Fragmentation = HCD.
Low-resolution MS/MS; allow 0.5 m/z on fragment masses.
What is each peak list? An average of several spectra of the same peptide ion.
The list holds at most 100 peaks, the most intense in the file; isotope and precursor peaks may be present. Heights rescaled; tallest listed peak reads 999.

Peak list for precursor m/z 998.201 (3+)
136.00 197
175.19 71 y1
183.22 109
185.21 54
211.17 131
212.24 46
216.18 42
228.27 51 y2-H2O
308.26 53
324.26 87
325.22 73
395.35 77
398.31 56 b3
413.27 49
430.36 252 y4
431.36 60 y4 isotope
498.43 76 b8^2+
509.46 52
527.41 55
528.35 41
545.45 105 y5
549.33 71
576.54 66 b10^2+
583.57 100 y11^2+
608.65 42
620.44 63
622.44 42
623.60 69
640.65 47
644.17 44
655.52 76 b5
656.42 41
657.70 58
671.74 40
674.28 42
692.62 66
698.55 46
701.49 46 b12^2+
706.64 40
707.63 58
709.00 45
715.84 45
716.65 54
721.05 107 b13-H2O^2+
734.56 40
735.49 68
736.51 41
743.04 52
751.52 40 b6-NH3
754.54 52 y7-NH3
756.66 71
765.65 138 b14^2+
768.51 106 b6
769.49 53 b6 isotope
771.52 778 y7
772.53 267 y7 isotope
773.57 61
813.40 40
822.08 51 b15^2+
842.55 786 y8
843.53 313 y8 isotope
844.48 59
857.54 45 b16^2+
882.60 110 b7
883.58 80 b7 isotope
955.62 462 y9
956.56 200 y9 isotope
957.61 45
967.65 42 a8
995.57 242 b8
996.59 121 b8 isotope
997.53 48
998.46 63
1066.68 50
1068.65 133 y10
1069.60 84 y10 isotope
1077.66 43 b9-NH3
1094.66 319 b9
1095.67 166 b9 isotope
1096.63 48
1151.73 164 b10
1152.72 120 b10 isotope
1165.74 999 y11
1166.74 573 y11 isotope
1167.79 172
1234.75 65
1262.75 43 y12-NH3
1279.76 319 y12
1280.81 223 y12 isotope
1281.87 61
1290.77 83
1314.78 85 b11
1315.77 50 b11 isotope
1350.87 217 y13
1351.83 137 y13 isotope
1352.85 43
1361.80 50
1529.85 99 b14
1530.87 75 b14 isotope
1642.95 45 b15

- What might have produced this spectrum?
  FLHEQLNLVGYSGALANPLIAPEDALAR
Match confidence: 99%

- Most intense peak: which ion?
  You are looking at y11 at m/z 1165.74, which corresponds to the last 11 residues (PLIAPEDALAR), charge 1+.

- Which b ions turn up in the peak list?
  b3, b5, b6, b7, b8, b9, b10, b11, b12, b14, b15 and b16.

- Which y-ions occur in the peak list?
  y1, y4, y5, y7, y8, y9, y10, y11, y12 and y13.

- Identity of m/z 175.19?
  The ion at m/z 175.19 is y1, corresponding to the last residue (R), charge 1+.